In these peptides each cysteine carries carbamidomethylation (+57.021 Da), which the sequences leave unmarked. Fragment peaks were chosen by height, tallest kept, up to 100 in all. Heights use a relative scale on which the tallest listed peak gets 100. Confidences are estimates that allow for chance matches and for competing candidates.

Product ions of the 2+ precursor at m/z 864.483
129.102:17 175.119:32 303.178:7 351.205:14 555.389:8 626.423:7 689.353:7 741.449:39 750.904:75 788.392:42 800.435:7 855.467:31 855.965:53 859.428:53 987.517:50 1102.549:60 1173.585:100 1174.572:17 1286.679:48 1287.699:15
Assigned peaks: 175.119 [y1 +R]; 788.392 [y7]; 859.428 [y8 +A]; 987.517 [y9 +K]; 1102.549 [y10 +D]; 1173.585 [y11 +A]; 1286.679 [y12 +L]; 750.904 [y14^2 +TL]; 800.435 [y15^2 +V]; 555.389 [b5]; 626.423 [b6 +A]; 741.449 [b7 +D]; 855.965 [prec-NH3^2]
ID: KVTLLADKAGQAEVER
Estimated probability: 0.99
Mods: none | Theoretical neutral mass: 1726.9577 Da | Intensity explained: 84% | Cleavages seen: 9 of 15 | Source protein: Probable cytosol aminopeptidase (pepA, Q88P73) | Location: 156-171 | Observed mass: 1726.951 Da | Residues whose order the peaks leave open: T3-L4, G10-E15

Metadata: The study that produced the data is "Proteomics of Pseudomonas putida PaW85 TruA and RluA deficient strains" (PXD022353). Species sampled: Pseudomonas putida KT2440. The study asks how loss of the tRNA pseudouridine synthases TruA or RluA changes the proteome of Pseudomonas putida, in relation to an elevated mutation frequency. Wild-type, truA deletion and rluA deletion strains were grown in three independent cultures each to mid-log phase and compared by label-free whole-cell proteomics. Experimental condition: strain: PaW85 (KT2440 isogenic); material: whole cells; genotype: truA deletion; medium: M9 glucose + casamino acids; time: mid-log phase. Digestion of the proteins employed trypsin. Mass spectrometer used: LTQ Orbitrap XL.